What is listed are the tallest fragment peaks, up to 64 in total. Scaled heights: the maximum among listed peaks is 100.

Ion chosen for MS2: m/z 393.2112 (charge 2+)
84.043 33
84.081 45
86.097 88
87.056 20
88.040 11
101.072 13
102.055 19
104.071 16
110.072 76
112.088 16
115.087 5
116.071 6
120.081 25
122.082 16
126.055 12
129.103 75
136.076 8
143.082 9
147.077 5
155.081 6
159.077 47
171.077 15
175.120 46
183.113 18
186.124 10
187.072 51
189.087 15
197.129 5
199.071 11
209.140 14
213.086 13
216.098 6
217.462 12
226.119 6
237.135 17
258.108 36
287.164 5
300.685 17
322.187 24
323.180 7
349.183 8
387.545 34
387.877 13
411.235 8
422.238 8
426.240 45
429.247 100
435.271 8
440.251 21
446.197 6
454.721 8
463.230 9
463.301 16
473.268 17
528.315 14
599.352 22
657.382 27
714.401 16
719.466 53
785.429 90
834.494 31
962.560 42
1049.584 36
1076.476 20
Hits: {"DAAVPGAGK": "90%"}
Formula: C33H56N10O12
Theoretical neutral mass: 784.4079 Da
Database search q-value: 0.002
Taxon: Homo sapiens
Neutral mass: 784.408 Da
Ions assigned:
84.043 33 unassigned
84.081 45 imm. K-NH3
86.097 88 unassigned
87.056 20 unassigned
88.040 11 a1
101.072 13 unassigned
102.055 19 unassigned
104.071 16 unassigned
110.072 76 unassigned
112.088 16 unassigned
115.087 5 unassigned
116.071 6 unassigned
120.081 25 unassigned
122.082 16 unassigned
126.055 12 unassigned
129.103 75 y1-H2O
136.076 8 unassigned
143.082 9 unassigned
147.077 5 unassigned
155.081 6 unassigned
159.077 47 a2
171.077 15 unassigned
175.120 46 unassigned
183.113 18 unassigned
186.124 10 y2-H2O
187.072 51 b2
189.087 15 unassigned
197.129 5 unassigned
199.071 11 unassigned
209.140 14 unassigned
213.086 13 unassigned
216.098 6 unassigned
217.462 12 unassigned
226.119 6 unassigned
237.135 17 unassigned
258.108 36 b3
287.164 5 unassigned
300.685 17 unassigned
322.187 24 unassigned
323.180 7 unassigned
349.183 8 unassigned
387.545 34 unassigned
387.877 13 unassigned
411.235 8 unassigned
422.238 8 unassigned
426.240 45 unassigned
429.247 100 y5
435.271 8 unassigned
440.251 21 unassigned
446.197 6 unassigned
454.721 8 unassigned
463.230 9 unassigned
463.301 16 unassigned
473.268 17 unassigned
528.315 14 y6
599.352 22 y7
657.382 27 unassigned
714.401 16 unassigned
719.466 53 unassigned
785.429 90 unassigned
834.494 31 unassigned
962.560 42 unassigned
1049.584 36 unassigned
1076.476 20 unassigned

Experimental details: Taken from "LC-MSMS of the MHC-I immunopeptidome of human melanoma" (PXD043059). Species of origin: Homo sapiens. The sample: extract: MHC class I immunoprecipitated peptides. The workflow contained no protease digestion step. Acquisition instrument: orbitrap.